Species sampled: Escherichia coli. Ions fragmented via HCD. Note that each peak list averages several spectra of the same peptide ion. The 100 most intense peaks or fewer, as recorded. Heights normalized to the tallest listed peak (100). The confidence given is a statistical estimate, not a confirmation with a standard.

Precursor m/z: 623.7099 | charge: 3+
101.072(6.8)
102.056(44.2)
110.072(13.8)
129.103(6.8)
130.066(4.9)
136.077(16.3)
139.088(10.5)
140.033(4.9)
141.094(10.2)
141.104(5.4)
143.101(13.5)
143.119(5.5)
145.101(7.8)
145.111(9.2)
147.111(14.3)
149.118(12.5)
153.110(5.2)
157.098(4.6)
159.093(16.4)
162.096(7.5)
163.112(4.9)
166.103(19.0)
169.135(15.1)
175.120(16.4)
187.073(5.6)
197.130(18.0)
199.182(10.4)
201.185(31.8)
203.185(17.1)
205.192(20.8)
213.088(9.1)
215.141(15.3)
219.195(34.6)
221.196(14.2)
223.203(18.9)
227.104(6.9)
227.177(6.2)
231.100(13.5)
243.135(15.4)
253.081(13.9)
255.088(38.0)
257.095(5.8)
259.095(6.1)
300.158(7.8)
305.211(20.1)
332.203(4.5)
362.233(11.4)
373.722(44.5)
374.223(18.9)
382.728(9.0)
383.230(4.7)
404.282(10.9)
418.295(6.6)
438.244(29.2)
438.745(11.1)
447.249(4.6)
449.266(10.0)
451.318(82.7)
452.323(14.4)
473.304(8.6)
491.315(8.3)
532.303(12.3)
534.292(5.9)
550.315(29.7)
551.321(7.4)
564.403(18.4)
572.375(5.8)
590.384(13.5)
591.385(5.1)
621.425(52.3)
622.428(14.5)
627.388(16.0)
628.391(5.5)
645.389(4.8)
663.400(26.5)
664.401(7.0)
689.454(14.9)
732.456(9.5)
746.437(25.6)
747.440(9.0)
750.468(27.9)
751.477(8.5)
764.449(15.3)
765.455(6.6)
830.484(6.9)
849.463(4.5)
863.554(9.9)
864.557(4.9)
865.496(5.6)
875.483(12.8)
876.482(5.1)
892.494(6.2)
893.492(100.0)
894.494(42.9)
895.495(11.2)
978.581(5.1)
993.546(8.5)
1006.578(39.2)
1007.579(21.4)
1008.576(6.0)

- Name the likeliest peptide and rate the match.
  [iTRAQ8plex]-GSTLTEILEGLK[iTRAQ8plex]
Match probability: 99%
Competing matches: none in contention

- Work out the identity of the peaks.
  893.492 is b6, 451.318 is y1, 621.425 is y3, 102.056 is Imm-E, 894.494 is b6 13C, 1006.578 is b7, 550.315 is b3, 750.468 is y4, 663.400 is b4, 746.437 is b5-H2O, 1007.579 is b7 13C, 305.211 is tag ion, 564.403 is y2, 764.449 is b5, 622.428 is y3 13C, 452.323 is y1 13C, 875.483 is b6-H2O, 532.303 is b3-H2O, 362.233 is b1, 895.495 is b6 13C2, 449.266 is b2, 863.554 is y5, 732.456 is y4-H2O, 747.440 is b5-H2O 13C, 751.477 is y4 13C, 300.158 is int. LEG, 551.321 is b3 13C, 664.401 is b4 13C, 765.455 is b5 13C, 1008.576 is b7 13C2, 865.496 is a6, 978.581 is a7, 876.482 is b6-H2O 13C, 864.557 is y5 13C, 645.389 is b4-H2O

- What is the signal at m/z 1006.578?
  m/z 1006.578, ion b7, the first 7 residues (GSTLTEI), charge 1+.

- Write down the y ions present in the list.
  y1, y2, y3, y4 and y5.

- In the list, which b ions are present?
  b1, b2, b3, b4, b5, b6 and b7.